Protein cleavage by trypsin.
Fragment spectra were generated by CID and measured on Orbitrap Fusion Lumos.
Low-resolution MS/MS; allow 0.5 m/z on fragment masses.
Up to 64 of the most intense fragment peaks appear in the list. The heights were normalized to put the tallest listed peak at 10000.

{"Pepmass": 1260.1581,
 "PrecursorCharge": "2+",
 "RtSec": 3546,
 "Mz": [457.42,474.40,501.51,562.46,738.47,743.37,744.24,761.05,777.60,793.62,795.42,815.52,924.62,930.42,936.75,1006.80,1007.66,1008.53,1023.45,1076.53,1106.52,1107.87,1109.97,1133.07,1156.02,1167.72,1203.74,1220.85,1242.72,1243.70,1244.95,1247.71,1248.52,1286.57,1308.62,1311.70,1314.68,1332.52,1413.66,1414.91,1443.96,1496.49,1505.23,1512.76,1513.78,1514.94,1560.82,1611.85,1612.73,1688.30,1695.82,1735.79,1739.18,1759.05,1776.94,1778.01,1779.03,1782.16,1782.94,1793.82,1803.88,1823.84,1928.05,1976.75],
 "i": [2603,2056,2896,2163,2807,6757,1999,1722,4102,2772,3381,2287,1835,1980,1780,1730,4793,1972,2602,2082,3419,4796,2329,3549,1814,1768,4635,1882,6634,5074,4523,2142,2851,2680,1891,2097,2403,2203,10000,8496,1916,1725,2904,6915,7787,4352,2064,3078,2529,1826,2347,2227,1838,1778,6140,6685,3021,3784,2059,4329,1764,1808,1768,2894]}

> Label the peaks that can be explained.
457.42 b4 | 738.47 b7 | 743.37 y6 | 744.24 y6 iso1 | 795.42 b8 | 1007.66 b10 | 1008.53 b10 iso1 | 1076.53 y9 | 1106.52 b11 | 1203.74 y22^2 | 1314.68 b13 | 1413.66 y12 | 1512.76 y13 | 1513.78 y13 iso1 | 1611.85 y14 | 1612.73 y14 iso1 | 1776.94 b17 | 1778.01 b17 iso1

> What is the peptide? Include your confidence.
IPVFSGHGLVVHAEFADEITPQR
Confidence: 99%

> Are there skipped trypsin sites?
Zero.

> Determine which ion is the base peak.
m/z: 1413.66 | Ion: y12 | Description: the last 12 residues (HAEFADEITPQR), charge 1+

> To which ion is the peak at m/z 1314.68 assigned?
The m/z 1314.68 peak is b13, meaning the first 13 residues (IPVFSGHGLVVHA), charge 1+.

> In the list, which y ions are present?
y6, y9, y12, y13, y14 and y22.